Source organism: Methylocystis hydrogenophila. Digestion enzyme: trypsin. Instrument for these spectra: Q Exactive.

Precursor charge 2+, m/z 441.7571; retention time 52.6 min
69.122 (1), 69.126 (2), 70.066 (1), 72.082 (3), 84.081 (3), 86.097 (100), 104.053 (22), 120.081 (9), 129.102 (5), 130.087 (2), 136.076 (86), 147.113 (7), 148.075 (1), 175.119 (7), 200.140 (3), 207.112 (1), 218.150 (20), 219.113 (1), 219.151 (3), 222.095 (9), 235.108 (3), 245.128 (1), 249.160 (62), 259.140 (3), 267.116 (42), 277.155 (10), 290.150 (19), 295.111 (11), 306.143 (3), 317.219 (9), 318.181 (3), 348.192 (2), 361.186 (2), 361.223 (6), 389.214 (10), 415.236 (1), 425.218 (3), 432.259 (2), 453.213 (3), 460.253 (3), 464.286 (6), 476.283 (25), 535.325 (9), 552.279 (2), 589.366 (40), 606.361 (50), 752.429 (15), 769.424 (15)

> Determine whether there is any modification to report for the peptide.
The answer is no.

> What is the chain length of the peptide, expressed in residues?
Peptide length = 8 residues.

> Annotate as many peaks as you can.
y(1) +K = 147.113 | y(2) +A = 218.150 | y(3) +V = 317.219 | y(4) +F = 464.286 | y(5) +A = 535.325 | y(6) +A = 606.361 | y(7) +Y = 769.424 | b(2) +LY = 277.155 | b(3) +A = 348.192 | y(1)-18 = 129.102 | y(1)-17 = 130.087 | y(2)-18 = 200.140 | a(2) = 249.160 | int(YA-28) = 207.112 | int(AF) = 219.113 | int(YA) = 235.108 | int(AAF) = 290.150 | int(YAA) = 306.143 | int(AFV) = 318.181 | int(YAAF) = 453.213 | immonium V = 72.082 | immonium K-17 = 84.081 | immonium L/I = 86.097 | immonium F = 120.081 | immonium Y = 136.076

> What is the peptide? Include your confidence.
{"LYAAFVAK": "99%"}

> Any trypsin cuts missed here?
No missed cleavages.